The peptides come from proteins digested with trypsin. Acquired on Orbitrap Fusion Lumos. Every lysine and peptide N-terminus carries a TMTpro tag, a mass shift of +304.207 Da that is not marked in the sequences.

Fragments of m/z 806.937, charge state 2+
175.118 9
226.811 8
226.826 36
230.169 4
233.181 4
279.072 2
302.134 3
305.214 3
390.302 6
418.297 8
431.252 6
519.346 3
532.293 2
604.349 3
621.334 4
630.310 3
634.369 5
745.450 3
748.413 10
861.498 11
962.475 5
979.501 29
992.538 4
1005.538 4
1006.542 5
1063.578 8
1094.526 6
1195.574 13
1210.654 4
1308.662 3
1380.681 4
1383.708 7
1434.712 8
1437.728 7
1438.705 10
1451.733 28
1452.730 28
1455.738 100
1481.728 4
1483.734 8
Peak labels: 979.50 -> y8; 1195.57 -> y10; 861.50 -> b5; 748.41 -> b4; 175.12 -> y1; 418.30 -> b1; 1063.58 -> b7; 390.30 -> a1; 1094.53 -> y9; 634.37 -> b3; 962.48 -> y8-NH3; 992.54 -> b6; 621.33 -> y5; 305.21 -> whole tag; 519.35 -> b2
Call: LTDNLMAFVER
Confidence: very high, 99%
Modified residues: only the fixed ones
Calculated monoisotopic mass: 1611.8615 Da
Backbone bonds with an ion: 8 of 10
Peptide ends: one end was not made by the enzyme